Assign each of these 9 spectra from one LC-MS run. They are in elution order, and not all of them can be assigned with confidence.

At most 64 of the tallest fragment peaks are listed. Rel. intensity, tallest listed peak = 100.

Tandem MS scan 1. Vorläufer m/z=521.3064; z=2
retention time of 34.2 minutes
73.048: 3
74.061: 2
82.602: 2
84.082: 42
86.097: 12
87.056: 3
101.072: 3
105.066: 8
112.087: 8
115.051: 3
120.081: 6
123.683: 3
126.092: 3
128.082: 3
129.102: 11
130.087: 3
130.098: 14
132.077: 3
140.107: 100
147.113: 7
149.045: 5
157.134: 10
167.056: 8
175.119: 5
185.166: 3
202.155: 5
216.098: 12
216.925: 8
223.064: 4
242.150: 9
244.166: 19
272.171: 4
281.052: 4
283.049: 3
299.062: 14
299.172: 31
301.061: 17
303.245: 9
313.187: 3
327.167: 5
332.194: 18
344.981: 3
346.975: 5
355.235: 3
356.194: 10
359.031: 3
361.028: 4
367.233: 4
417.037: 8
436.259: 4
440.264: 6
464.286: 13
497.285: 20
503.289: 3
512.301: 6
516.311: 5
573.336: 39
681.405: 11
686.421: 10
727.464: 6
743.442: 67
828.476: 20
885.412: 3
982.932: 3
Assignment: GGK(+56.03)GLGK(+56.03)GGAK
Confidence in the match: 0.90
Runners-up: n/a
Explained peaks:
73.048: 3 = unassigned
74.061: 2 = unassigned
82.602: 2 = unassigned
84.082: 42 = immonium K-NH3
86.097: 12 = immonium L/I
87.056: 3 = a(2)
101.072: 3 = unassigned
105.066: 8 = unassigned
112.087: 8 = unassigned
115.051: 3 = b(2)
120.081: 6 = unassigned
123.683: 3 = unassigned
126.092: 3 = unassigned
128.082: 3 = unassigned
129.102: 11 = y(1)-H2O
130.087: 3 = y(1)-NH3
130.098: 14 = unassigned
132.077: 3 = unassigned
140.107: 100 = unassigned
147.113: 7 = y(1)
149.045: 5 = unassigned
157.134: 10 = unassigned
167.056: 8 = unassigned
175.119: 5 = unassigned
185.166: 3 = unassigned
202.155: 5 = unassigned
216.098: 12 = unassigned
216.925: 8 = unassigned
223.064: 4 = unassigned
242.150: 9 = unassigned
244.166: 19 = unassigned
272.171: 4 = unassigned
281.052: 4 = unassigned
283.049: 3 = unassigned
299.062: 14 = unassigned
299.172: 31 = b(3)
301.061: 17 = unassigned
303.245: 9 = unassigned
313.187: 3 = unassigned
327.167: 5 = unassigned
332.194: 18 = y(4)
344.981: 3 = unassigned
346.975: 5 = unassigned
355.235: 3 = internal K(+56.03)GL
356.194: 10 = b(4)
359.031: 3 = unassigned
361.028: 4 = unassigned
367.233: 4 = unassigned
417.037: 8 = unassigned
436.259: 4 = unassigned
440.264: 6 = unassigned
464.286: 13 = y(9)++
497.285: 20 = unassigned
503.289: 3 = unassigned
512.301: 6 = prec-H2O++
516.311: 5 = y(5)
573.336: 39 = y(6)
681.405: 11 = unassigned
686.421: 10 = y(7)
727.464: 6 = unassigned
743.442: 67 = y(8)
828.476: 20 = unassigned
885.412: 3 = unassigned
982.932: 3 = unassigned

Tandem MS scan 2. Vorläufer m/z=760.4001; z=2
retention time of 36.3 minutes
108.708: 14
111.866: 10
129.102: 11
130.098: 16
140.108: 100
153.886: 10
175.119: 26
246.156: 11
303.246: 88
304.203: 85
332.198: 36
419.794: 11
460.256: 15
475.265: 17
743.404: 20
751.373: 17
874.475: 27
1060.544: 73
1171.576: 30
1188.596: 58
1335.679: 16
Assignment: K(+56.03)FQGENTK(+56.03)SAAAR
Confidence in the match: 0.75
Runners-up: (+56.03)-KFQGENTK(+56.03)SAAAR, probability 0.15
The doubt is over which residue is modified.
Explained peaks, taking the likeliest candidate:
108.708: 14 = unassigned
111.866: 10 = unassigned
129.102: 11 = unassigned
130.098: 16 = unassigned
140.108: 100 = unassigned
153.886: 10 = unassigned
175.119: 26 = y(1)
246.156: 11 = y(2)
303.246: 88 = unassigned
304.203: 85 = a(2)
332.198: 36 = b(2)
419.794: 11 = unassigned
460.256: 15 = b(3)
475.265: 17 = y(5)
743.404: 20 = y(7)-NH3
751.373: 17 = unassigned
874.475: 27 = y(8)
1060.544: 73 = y(10)
1171.576: 30 = y(11)-NH3
1188.596: 58 = y(11)
1335.679: 16 = y(12)

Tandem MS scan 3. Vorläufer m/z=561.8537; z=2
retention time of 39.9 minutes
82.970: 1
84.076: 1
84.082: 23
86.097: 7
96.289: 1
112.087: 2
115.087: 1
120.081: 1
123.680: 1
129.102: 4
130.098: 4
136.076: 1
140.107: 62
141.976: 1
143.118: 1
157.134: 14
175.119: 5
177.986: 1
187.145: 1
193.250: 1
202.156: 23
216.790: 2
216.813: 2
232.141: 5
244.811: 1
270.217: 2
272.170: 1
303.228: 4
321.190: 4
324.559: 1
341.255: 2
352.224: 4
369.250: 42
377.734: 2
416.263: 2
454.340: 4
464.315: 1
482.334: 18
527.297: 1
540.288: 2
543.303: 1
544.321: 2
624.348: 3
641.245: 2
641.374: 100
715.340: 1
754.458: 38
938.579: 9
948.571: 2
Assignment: IK(+56.03)AIPIQQR
Confidence in the match: 0.65
Runners-up: IAK(+56.03)IPIQQR, probability 0.20
These differ by one swap of neighbours.
Explained peaks, taking the likeliest candidate:
82.970: 1 = unassigned
84.076: 1 = unassigned
84.082: 23 = unassigned
86.097: 7 = immonium L/I
96.289: 1 = unassigned
112.087: 2 = immonium R-NH3
115.087: 1 = unassigned
120.081: 1 = unassigned
123.680: 1 = unassigned
129.102: 4 = unassigned
130.098: 4 = unassigned
136.076: 1 = unassigned
140.107: 62 = unassigned
141.976: 1 = unassigned
143.118: 1 = unassigned
157.134: 14 = unassigned
175.119: 5 = y(1)
177.986: 1 = unassigned
187.145: 1 = unassigned
193.250: 1 = unassigned
202.156: 23 = unassigned
216.790: 2 = unassigned
216.813: 2 = unassigned
232.141: 5 = unassigned
244.811: 1 = unassigned
270.217: 2 = a(2)
272.170: 1 = unassigned
303.228: 4 = unassigned
321.190: 4 = y(5)++
324.559: 1 = unassigned
341.255: 2 = a(3)
352.224: 4 = b(3)-NH3
369.250: 42 = b(3)
377.734: 2 = y(6)++
416.263: 2 = unassigned
454.340: 4 = a(4)
464.315: 1 = unassigned
482.334: 18 = b(4)
527.297: 1 = y(4)-NH3
540.288: 2 = unassigned
543.303: 1 = unassigned
544.321: 2 = y(4)
624.348: 3 = y(5)-NH3
641.245: 2 = unassigned
641.374: 100 = y(5)
715.340: 1 = unassigned
754.458: 38 = y(6)
938.579: 9 = unassigned
948.571: 2 = unassigned

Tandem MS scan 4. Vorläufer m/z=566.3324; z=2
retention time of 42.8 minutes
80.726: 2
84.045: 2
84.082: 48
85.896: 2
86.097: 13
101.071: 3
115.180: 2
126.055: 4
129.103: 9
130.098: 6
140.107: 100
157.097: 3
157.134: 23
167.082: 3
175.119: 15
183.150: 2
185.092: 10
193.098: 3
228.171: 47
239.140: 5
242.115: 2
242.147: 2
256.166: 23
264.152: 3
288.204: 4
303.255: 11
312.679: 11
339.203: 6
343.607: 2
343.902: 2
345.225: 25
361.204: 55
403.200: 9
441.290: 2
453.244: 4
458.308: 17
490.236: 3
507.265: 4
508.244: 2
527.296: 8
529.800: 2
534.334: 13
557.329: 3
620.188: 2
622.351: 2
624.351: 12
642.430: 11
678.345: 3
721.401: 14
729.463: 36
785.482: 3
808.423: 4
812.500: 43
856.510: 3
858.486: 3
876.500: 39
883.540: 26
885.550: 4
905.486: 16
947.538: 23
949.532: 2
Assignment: K(+56.03)AM(+15.99)SK(+56.03)LGLR
Confidence in the match: 0.85
Runners-up: n/a
Explained peaks:
80.726: 2 = unassigned
84.045: 2 = unassigned
84.082: 48 = unassigned
85.896: 2 = unassigned
86.097: 13 = immonium L/I
101.071: 3 = unassigned
115.180: 2 = unassigned
126.055: 4 = unassigned
129.103: 9 = unassigned
130.098: 6 = unassigned
140.107: 100 = unassigned
157.097: 3 = unassigned
157.134: 23 = a(1)
167.082: 3 = unassigned
175.119: 15 = y(1)
183.150: 2 = unassigned
185.092: 10 = unassigned
193.098: 3 = unassigned
228.171: 47 = a(2)
239.140: 5 = b(2)-NH3
242.115: 2 = unassigned
242.147: 2 = unassigned
256.166: 23 = b(2)
264.152: 3 = unassigned
288.204: 4 = y(2)
303.255: 11 = unassigned
312.679: 11 = unassigned
339.203: 6 = b(3)-CH4SO
343.607: 2 = unassigned
343.902: 2 = unassigned
345.225: 25 = y(3)
361.204: 55 = unassigned
403.200: 9 = b(3)
441.290: 2 = unassigned
453.244: 4 = unassigned
458.308: 17 = y(4)
490.236: 3 = b(4)
507.265: 4 = unassigned
508.244: 2 = unassigned
527.296: 8 = unassigned
529.800: 2 = unassigned
534.334: 13 = prec-CH4SO++
557.329: 3 = prec-H2O++
620.188: 2 = unassigned
622.351: 2 = unassigned
624.351: 12 = unassigned
642.430: 11 = y(5)
678.345: 3 = unassigned
721.401: 14 = unassigned
729.463: 36 = y(6)
785.482: 3 = unassigned
808.423: 4 = unassigned
812.500: 43 = y(7)-CH4SO
856.510: 3 = unassigned
858.486: 3 = y(7)-H2O
876.500: 39 = y(7)
883.540: 26 = y(8)-CH4SO
885.550: 4 = unassigned
905.486: 16 = unassigned
947.538: 23 = y(8)
949.532: 2 = unassigned

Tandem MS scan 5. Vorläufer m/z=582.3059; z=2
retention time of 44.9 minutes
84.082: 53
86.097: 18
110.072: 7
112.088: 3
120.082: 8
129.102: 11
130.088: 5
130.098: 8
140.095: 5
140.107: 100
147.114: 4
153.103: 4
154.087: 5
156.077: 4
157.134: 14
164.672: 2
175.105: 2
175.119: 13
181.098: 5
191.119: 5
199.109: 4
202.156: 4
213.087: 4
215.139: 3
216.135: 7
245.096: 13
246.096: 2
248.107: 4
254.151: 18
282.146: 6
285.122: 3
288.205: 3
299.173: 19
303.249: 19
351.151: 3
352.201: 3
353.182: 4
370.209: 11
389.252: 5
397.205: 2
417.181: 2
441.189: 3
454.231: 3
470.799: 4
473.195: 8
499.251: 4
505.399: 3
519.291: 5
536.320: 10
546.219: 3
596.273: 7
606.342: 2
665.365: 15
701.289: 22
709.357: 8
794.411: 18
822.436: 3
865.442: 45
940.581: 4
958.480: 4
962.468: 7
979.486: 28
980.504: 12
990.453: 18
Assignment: K(+56.03)NAEEFTLR
Confidence in the match: 0.85
Runners-up: n/a
Explained peaks:
84.082: 53 = unassigned
86.097: 18 = immonium L/I
110.072: 7 = unassigned
112.088: 3 = immonium R-NH3
120.082: 8 = immonium F
129.102: 11 = unassigned
130.088: 5 = unassigned
130.098: 8 = unassigned
140.095: 5 = unassigned
140.107: 100 = unassigned
147.114: 4 = unassigned
153.103: 4 = unassigned
154.087: 5 = unassigned
156.077: 4 = unassigned
157.134: 14 = a(1)
164.672: 2 = unassigned
175.105: 2 = unassigned
175.119: 13 = y(1)
181.098: 5 = unassigned
191.119: 5 = unassigned
199.109: 4 = unassigned
202.156: 4 = unassigned
213.087: 4 = unassigned
215.139: 3 = unassigned
216.135: 7 = unassigned
245.096: 13 = unassigned
246.096: 2 = unassigned
248.107: 4 = unassigned
254.151: 18 = unassigned
282.146: 6 = b(2)-NH3
285.122: 3 = unassigned
288.205: 3 = y(2)
299.173: 19 = b(2)
303.249: 19 = unassigned
351.151: 3 = unassigned
352.201: 3 = b(3)-H2O
353.182: 4 = b(3)-NH3
370.209: 11 = b(3)
389.252: 5 = y(3)
397.205: 2 = unassigned
417.181: 2 = unassigned
441.189: 3 = unassigned
454.231: 3 = unassigned
470.799: 4 = unassigned
473.195: 8 = unassigned
499.251: 4 = b(4)
505.399: 3 = unassigned
519.291: 5 = y(4)-NH3
536.320: 10 = y(4)
546.219: 3 = unassigned
596.273: 7 = unassigned
606.342: 2 = unassigned
665.365: 15 = y(5)
701.289: 22 = unassigned
709.357: 8 = unassigned
794.411: 18 = y(6)
822.436: 3 = unassigned
865.442: 45 = y(7)
940.581: 4 = unassigned
958.480: 4 = unassigned
962.468: 7 = y(8)-NH3
979.486: 28 = y(8)
980.504: 12 = unassigned
990.453: 18 = unassigned

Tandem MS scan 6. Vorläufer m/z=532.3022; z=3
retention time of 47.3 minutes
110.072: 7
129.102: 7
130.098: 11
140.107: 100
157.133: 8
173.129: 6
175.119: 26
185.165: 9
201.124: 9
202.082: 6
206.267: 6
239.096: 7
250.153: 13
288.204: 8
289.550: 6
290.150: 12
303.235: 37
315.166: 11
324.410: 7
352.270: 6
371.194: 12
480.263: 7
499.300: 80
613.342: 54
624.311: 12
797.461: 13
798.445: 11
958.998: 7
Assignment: ISNLK(+56.03)DAK(+56.03)NPNLR
Confidence in the match: 0.85
Runners-up: n/a
Explained peaks:
110.072: 7 = unassigned
129.102: 7 = unassigned
130.098: 11 = unassigned
140.107: 100 = unassigned
157.133: 8 = unassigned
173.129: 6 = a(2)
175.119: 26 = y(1)
185.165: 9 = unassigned
201.124: 9 = b(2)
202.082: 6 = internal SN
206.267: 6 = unassigned
239.096: 7 = unassigned
250.153: 13 = y(4)++
288.204: 8 = y(2)
289.550: 6 = unassigned
290.150: 12 = unassigned
303.235: 37 = unassigned
315.166: 11 = b(3)
324.410: 7 = unassigned
352.270: 6 = unassigned
371.194: 12 = internal K(+56.03)DA
480.263: 7 = unassigned
499.300: 80 = y(4)
613.342: 54 = y(5)
624.311: 12 = unassigned
797.461: 13 = y(6)
798.445: 11 = unassigned
958.998: 7 = unassigned

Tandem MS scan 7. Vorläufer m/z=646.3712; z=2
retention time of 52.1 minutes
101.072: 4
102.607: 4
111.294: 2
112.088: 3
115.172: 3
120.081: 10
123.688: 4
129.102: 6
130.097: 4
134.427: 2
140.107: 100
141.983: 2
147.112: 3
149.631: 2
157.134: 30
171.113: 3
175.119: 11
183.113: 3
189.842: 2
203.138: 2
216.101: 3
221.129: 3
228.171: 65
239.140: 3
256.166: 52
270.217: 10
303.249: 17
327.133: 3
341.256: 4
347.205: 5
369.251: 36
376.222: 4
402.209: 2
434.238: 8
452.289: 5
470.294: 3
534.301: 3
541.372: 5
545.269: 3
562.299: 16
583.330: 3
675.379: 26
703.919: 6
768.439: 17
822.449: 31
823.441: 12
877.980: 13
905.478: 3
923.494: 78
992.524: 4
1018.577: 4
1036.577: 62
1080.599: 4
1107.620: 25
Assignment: K(+56.03)AITFLQSATR
Confidence in the match: 0.90
Runners-up: n/a
Explained peaks:
101.072: 4 = immonium Q
102.607: 4 = unassigned
111.294: 2 = unassigned
112.088: 3 = immonium R-NH3
115.172: 3 = unassigned
120.081: 10 = immonium F
123.688: 4 = unassigned
129.102: 6 = unassigned
130.097: 4 = unassigned
134.427: 2 = unassigned
140.107: 100 = unassigned
141.983: 2 = unassigned
147.112: 3 = unassigned
149.631: 2 = unassigned
157.134: 30 = a(1)
171.113: 3 = unassigned
175.119: 11 = y(1)
183.113: 3 = unassigned
189.842: 2 = unassigned
203.138: 2 = unassigned
216.101: 3 = unassigned
221.129: 3 = unassigned
228.171: 65 = a(2)
239.140: 3 = b(2)-NH3
256.166: 52 = b(2)
270.217: 10 = unassigned
303.249: 17 = unassigned
327.133: 3 = unassigned
341.256: 4 = a(3)
347.205: 5 = y(3)
369.251: 36 = b(3)
376.222: 4 = unassigned
402.209: 2 = unassigned
434.238: 8 = y(4)
452.289: 5 = b(4)-H2O
470.294: 3 = b(4)
534.301: 3 = unassigned
541.372: 5 = unassigned
545.269: 3 = y(5)-NH3
562.299: 16 = y(5)
583.330: 3 = unassigned
675.379: 26 = y(6)
703.919: 6 = unassigned
768.439: 17 = unassigned
822.449: 31 = y(7)
823.441: 12 = unassigned
877.980: 13 = unassigned
905.478: 3 = y(8)-H2O
923.494: 78 = y(8)
992.524: 4 = unassigned
1018.577: 4 = y(9)-H2O
1036.577: 62 = y(9)
1080.599: 4 = unassigned
1107.620: 25 = y(10)

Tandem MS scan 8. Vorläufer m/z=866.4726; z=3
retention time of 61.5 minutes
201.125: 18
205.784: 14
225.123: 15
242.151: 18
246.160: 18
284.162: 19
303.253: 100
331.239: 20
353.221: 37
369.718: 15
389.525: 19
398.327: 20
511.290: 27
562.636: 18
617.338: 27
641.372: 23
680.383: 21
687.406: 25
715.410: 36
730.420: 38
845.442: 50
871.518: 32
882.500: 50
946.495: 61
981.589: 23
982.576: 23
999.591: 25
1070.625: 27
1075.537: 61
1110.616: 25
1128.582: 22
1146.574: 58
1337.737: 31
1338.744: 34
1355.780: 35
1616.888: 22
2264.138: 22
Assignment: ERELLGK(+56.03)VQLDLAETDLSQGVAR with an M+1 precursor
Confidence in the match: 0.90
Runners-up: n/a
Explained peaks:
201.125: 18 = internal LS
205.784: 14 = unassigned
225.123: 15 = unassigned
242.151: 18 = internal GK(+56.03)
246.160: 18 = y(2)
284.162: 19 = unassigned
303.253: 100 = unassigned
331.239: 20 = unassigned
353.221: 37 = unassigned
369.718: 15 = unassigned
389.525: 19 = unassigned
398.327: 20 = unassigned
511.290: 27 = unassigned
562.636: 18 = unassigned
617.338: 27 = y(6)
641.372: 23 = b(5)
680.383: 21 = b(6)-H2O
687.406: 25 = unassigned
715.410: 36 = unassigned
730.420: 38 = y(7)
845.442: 50 = y(8)
871.518: 32 = unassigned
882.500: 50 = b(7)
946.495: 61 = y(9)
981.589: 23 = b(8)
982.576: 23 = unassigned
999.591: 25 = unassigned
1070.625: 27 = unassigned
1075.537: 61 = y(10)
1110.616: 25 = unassigned
1128.582: 22 = y(11)-H2O
1146.574: 58 = y(11)
1337.737: 31 = b(11)
1338.744: 34 = b(11) 13C
1355.780: 35 = unassigned
1616.888: 22 = unassigned
2264.138: 22 = unassigned

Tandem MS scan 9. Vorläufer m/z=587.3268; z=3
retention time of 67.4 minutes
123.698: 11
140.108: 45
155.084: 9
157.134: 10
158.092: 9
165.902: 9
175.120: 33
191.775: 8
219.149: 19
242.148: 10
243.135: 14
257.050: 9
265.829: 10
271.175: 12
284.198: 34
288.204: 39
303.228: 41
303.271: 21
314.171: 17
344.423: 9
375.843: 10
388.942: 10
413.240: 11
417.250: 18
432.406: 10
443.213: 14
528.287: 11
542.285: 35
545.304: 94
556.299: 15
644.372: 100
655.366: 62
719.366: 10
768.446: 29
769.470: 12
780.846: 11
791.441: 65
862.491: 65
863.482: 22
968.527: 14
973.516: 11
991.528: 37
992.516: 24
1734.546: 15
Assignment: VK(+56.03)EEIIEAFVQELR with an M+1 precursor
Confidence in the match: 0.90
Runners-up: n/a
Explained peaks:
123.698: 11 = unassigned
140.108: 45 = unassigned
155.084: 9 = unassigned
157.134: 10 = unassigned
158.092: 9 = y(1)-NH3
165.902: 9 = unassigned
175.120: 33 = y(1)
191.775: 8 = unassigned
219.149: 19 = unassigned
242.148: 10 = unassigned
243.135: 14 = internal EI
257.050: 9 = unassigned
265.829: 10 = unassigned
271.175: 12 = y(2)-NH3
284.198: 34 = b(2)
288.204: 39 = y(2)
303.228: 41 = unassigned
303.271: 21 = unassigned
314.171: 17 = y(5)-NH3++
344.423: 9 = unassigned
375.843: 10 = unassigned
388.942: 10 = unassigned
413.240: 11 = b(3)
417.250: 18 = y(3)
432.406: 10 = unassigned
443.213: 14 = internal K(+56.03)EE
528.287: 11 = y(4)-NH3
542.285: 35 = b(4)
545.304: 94 = y(4)
556.299: 15 = internal K(+56.03)EEI
644.372: 100 = y(5)
655.366: 62 = b(5)
719.366: 10 = unassigned
768.446: 29 = b(6)
769.470: 12 = unassigned
780.846: 11 = unassigned
791.441: 65 = y(6)
862.491: 65 = y(7)
863.482: 22 = unassigned
968.527: 14 = b(8)
973.516: 11 = y(8)-H2O
991.528: 37 = y(8)
992.516: 24 = unassigned
1734.546: 15 = unassigned

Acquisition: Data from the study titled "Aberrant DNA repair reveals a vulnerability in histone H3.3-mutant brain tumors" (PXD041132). The sample material stems from Homo sapiens. The enzyme used for digestion was trypsin. Acquired on Q Exactive HF with HCD.